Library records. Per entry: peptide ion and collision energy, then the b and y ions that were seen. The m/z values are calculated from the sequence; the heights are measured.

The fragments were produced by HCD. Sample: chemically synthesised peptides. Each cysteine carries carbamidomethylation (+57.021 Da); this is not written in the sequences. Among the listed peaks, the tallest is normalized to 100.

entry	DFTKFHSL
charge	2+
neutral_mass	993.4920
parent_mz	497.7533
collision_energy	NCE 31
Product m/z | I(rel) [%] | assignment
110.071 | 37 | imm H
132.102 | 50 | y1
219.134 | 48 | y2
263.103 | 60 | b2
356.193 | 52 | y3
366.706 | 37 | y6²⁺
388.690 | 21 | b6²⁺
432.206 | 27 | b7²⁺
440.240 | 19 | y7²⁺
492.245 | 12 | b4
503.261 | 38 | y4
631.356 | 38 | y5
639.314 | 19 | b5
732.404 | 100 | y6
776.373 | 17 | b6

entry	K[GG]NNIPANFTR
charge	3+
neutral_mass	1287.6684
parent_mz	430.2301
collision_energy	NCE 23
Product m/z | I(rel) [%] | assignment
175.119 | 4 | y1
236.119 | 2 | b3²⁺
276.167 | 2 | y2
292.661 | 2 | b4²⁺
341.188 | 2 | b5²⁺
353.188 | 31 | y6²⁺
357.188 | 7 | b2
423.235 | 5 | y3
471.231 | 58 | b3
507.262 | 1 | b8²⁺
537.278 | 16 | y4
584.315 | 23 | b4
608.315 | 12 | y5
705.368 | 100 | y6
752.405 | 3 | b6

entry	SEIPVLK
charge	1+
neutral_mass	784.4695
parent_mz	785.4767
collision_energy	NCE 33
Product m/z | I(rel) [%] | assignment
147.113 | 4 | y1
217.082 | 21 | b2
260.197 | 32 | y2
330.166 | 13 | b3
359.265 | 4 | y3
427.219 | 15 | b4
456.318 | 100 | y4
526.287 | 12 | b5
569.402 | 11 | y5
639.371 | 3 | b6

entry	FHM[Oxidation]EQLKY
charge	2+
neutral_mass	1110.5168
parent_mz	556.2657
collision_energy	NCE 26
Product m/z | I(rel) [%] | assignment
182.081 | 38 | y1
285.135 | 61 | b2
310.176 | 35 | y2
345.139 | 17 | b5²⁺
423.260 | 7 | y3
432.170 | 12 | b3
465.729 | 17 | b7²⁺
482.731 | 50 | y7²⁺
561.213 | 7 | b4
680.361 | 9 | y5
689.271 | 38 | b5
802.355 | 100 | b6
827.397 | 50 | y6
930.450 | 13 | b7

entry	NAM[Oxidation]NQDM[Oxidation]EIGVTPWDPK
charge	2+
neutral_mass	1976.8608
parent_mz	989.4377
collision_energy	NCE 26
Product m/z | I(rel) [%] | assignment
147.113 | 2 | y1
244.166 | 86 | y2
333.123 | 12 | b3
359.193 | 13 | y3
447.166 | 7 | b4
545.272 | 3 | y4
575.224 | 13 | b5
642.325 | 100 | y5
690.251 | 5 | b6
743.372 | 65 | y6
837.287 | 2 | b7
842.441 | 6 | y7
896.898 | 12 | y15²⁺
899.462 | 62 | y8
966.329 | 11 | b8
1012.546 | 19 | y9
1079.413 | 21 | b9
1136.435 | 6 | b10
1141.589 | 11 | y10
1235.503 | 20 | b11
1288.624 | 10 | y11
1336.551 | 17 | b12
1403.651 | 16 | y12
1531.710 | 7 | y13
1645.753 | 12 | y14
1734.710 | 9 | b15

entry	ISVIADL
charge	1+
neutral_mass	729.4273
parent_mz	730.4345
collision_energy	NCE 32
Product m/z | I(rel) [%] | assignment
132.102 | 6 | y1
201.123 | 34 | b2
247.129 | 32 | y2
300.192 | 100 | b3
318.166 | 13 | y3
413.276 | 19 | b4
431.250 | 13 | y4
484.313 | 4 | b5
599.340 | 6 | b6
617.350 | 2 | y6

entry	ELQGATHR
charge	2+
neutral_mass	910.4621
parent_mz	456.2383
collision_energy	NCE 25
Product m/z | I(rel) [%] | assignment
175.119 | 12 | y1
243.134 | 14 | b2
312.178 | 5 | y2
335.175 | 31 | y6²⁺
391.717 | 13 | y7²⁺
413.226 | 21 | y3
484.263 | 7 | y4
541.284 | 100 | y5
669.343 | 55 | y6

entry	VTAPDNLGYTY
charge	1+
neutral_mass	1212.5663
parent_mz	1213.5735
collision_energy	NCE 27
Product m/z | I(rel) [%] | assignment
283.129 | 1 | y2
484.240 | 2 | b5
598.283 | 11 | b6
616.298 | 4 | y5
711.367 | 38 | b7
730.341 | 6 | y6
768.389 | 13 | b8
931.452 | 26 | b9
942.420 | 100 | y8
1013.457 | 38 | y9
1032.500 | 17 | b10
1114.505 | 2 | y10

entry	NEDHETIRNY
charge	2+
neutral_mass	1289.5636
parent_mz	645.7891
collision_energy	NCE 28
Product m/z | I(rel) [%] | assignment
244.093 | 27 | b2
296.124 | 6 | y2
359.120 | 15 | b3
452.225 | 33 | y3
466.733 | 85 | y7²⁺
496.179 | 27 | b4
498.231 | 27 | b8²⁺
524.246 | 100 | y8²⁺
555.252 | 36 | b9²⁺
565.309 | 18 | y4
588.768 | 30 | y9²⁺
625.221 | 33 | b5
666.357 | 70 | y5
726.269 | 12 | b6
795.400 | 73 | y6
839.353 | 9 | b7
932.458 | 39 | y7
995.454 | 6 | b8
1047.485 | 36 | y8